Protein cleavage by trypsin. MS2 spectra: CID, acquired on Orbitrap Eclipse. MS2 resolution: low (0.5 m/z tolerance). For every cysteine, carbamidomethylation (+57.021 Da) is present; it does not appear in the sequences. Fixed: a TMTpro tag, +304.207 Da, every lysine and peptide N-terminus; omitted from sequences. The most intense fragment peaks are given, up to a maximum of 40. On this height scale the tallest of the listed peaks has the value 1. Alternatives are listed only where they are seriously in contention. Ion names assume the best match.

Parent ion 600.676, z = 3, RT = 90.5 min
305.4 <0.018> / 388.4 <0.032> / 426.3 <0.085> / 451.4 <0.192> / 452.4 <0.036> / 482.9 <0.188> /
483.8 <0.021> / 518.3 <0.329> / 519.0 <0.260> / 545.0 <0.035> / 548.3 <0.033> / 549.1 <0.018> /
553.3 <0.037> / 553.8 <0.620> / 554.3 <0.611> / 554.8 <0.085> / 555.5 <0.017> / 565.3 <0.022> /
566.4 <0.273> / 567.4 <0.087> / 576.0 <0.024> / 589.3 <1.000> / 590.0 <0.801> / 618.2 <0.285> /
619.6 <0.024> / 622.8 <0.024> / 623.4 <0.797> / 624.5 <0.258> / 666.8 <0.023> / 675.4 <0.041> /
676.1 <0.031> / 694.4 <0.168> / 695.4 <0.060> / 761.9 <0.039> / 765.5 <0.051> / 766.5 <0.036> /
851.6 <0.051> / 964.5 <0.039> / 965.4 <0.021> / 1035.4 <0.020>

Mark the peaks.
451.4 y1 +K
566.4 y2 +D
623.4 y3 +G
694.4 y4 +A
765.5 y5 +A
851.6 b5
426.3 b5++
964.5 b6 +L
482.9 b6++
518.3 b7++ +A
553.8 b8++ +A
589.3 b9++ +A
618.2 b10++ +G
675.4 b11++ +D
548.3 y2-H2O
545.0 b8-H2O++
452.4 y1 isotope
567.4 y2 isotope
624.5 y3 isotope
695.4 y4 isotope
965.4 b6 isotope

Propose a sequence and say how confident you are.
* AFQEALAAAGDK (confidence 0.99)

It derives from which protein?
Thioredoxin (Txn, P10639), residues 10 to 21.